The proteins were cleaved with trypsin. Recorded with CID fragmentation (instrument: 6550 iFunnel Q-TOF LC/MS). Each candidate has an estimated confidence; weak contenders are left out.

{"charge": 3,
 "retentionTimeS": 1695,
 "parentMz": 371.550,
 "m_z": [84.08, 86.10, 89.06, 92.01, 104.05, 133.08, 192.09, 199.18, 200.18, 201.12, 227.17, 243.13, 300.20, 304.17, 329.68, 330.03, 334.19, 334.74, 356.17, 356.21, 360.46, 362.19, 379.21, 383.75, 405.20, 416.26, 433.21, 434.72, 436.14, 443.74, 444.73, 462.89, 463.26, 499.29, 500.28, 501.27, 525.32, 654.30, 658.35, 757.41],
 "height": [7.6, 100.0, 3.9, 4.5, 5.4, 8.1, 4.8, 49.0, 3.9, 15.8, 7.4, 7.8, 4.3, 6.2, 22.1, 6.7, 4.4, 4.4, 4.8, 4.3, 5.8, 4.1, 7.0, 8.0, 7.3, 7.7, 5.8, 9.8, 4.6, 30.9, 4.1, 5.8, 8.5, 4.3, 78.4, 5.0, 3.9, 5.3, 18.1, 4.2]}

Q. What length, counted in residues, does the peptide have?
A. 9 residues.

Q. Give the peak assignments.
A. 304.17 (y2) | 433.21 (y3) | 658.35 (y5) | 329.68 (y5++) | 757.41 (y6) | 379.21 (y6++) | 443.74 (y7++) | 500.28 (y8++) | 227.17 (b2) | 356.21 (b3) | 434.72 (y7-H2O++) | 199.18 (a2) | 84.08 (immonium K-NH3) | 86.10 (immonium L/I) | 200.18 (a2 isotope)

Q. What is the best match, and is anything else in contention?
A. ILEVPKEER
Probability: 99%

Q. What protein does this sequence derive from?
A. Uncharacterized protein (L484_013349, W9S8E7, Morus notabilis), residues 106 to 114.

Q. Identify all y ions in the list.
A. y2, y3, y5, y6, y7 and y8.

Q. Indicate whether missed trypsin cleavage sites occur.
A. Count: 1. Location: after K6.

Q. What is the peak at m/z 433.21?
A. Peak m/z 433.21 -> y3: the last 3 residues (EER), charge 1+.